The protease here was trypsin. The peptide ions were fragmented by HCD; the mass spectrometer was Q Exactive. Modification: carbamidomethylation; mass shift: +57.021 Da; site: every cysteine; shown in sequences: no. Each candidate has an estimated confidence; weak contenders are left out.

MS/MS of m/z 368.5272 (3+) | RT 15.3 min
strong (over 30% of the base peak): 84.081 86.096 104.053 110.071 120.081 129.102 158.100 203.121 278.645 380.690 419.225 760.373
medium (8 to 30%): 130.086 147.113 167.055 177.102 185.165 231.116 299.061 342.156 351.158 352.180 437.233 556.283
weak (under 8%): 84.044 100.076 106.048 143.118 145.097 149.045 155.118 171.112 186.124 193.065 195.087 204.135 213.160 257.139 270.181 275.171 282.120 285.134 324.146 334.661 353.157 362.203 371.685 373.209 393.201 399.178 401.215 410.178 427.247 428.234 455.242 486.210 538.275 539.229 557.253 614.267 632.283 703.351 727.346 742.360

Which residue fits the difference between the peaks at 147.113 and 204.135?
A residue mass of 57.021, that of glycine (G), matches the observed gap of 57.022.

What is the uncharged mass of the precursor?
Using (m/z − 1.00728) × 3, the mass is 1102.560 Da.

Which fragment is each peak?
84.081 [Imm-K-NH3]; 86.096 [Imm-L/I]; 104.053 [Imm-M]; 110.071 [Imm-H]; 120.081 [Imm-F]; 129.102 [y1-H2O]; 130.086 [y1-NH3]; 143.118 [int(IG-CO)]; 147.113 [y1]; 171.112 [int(IG)]; 185.165 [int(VI-CO)]; 186.124 [y2-H2O]; 195.087 [int(HG)]; 203.121 [a2]; 204.135 [y2]; 213.160 [int(VI)]; 231.116 [b2]; 257.139 [int(FH-CO)]; 270.181 [int(VIG)]; 275.171 [y3]; 278.645 [y6 2+]; 282.120 [int(HGS)]; 285.134 [int(FH)]; 342.156 [int(GFH)]; 352.180 [y7 2+]; 353.157 [int(HGSA)]; 362.203 [y4]; 371.685 [b7 2+]; 380.690 [y8 2+]; 399.178 [int(GFHG)]; 419.225 [y5]; 437.233 [y9 2+]; 455.242 [int(IGFH)]; 538.275 [y6-H2O]; 556.283 [y6]; 703.351 [y7]; 760.373 [y8]

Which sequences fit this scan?
* MVIGFHGSAGK [firm]

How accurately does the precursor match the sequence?
The error is +0.4 ppm, given a calculated m/z of 368.5271.

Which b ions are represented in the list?
b2 and b7.